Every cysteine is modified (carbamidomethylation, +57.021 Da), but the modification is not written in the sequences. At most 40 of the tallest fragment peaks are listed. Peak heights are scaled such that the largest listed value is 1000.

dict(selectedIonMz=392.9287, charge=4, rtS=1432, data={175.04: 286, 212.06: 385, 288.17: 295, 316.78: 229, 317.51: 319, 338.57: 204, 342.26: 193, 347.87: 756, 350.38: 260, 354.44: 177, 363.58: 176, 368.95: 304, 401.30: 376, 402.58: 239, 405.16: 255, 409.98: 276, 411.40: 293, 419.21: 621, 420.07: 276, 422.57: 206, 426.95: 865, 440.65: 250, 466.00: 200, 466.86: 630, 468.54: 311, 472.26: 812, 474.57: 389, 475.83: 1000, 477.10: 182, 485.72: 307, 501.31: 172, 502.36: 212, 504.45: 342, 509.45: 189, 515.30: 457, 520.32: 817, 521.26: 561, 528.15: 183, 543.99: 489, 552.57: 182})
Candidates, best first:
#1 NRDEGSYQVDETR (0.99)
Modified residues: none
Elemental formula: C62H97N21O27
Calculated mass: 1567.6863 Da
Error: -0.4 ppm
Cleavages seen: 6 of 12
Neutral mass: 1567.686 Da
Residues the ladder does not order: R2-E4, G5-Q8, E11-T12
Assigned peaks: 475.83 (b8²⁺), 520.32 (y4), 515.30 (b4), 485.72 (y12³⁺), 175.04 (y1), 405.16 (y3), 528.15 (y9²⁺)

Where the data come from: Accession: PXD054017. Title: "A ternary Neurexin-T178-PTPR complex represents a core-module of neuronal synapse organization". Species listed for the study: Mus musculus and Rattus norvegicus. Enzymatic digestion was performed using trypsin. Expect fragment mass errors of up to 0.5 m/z.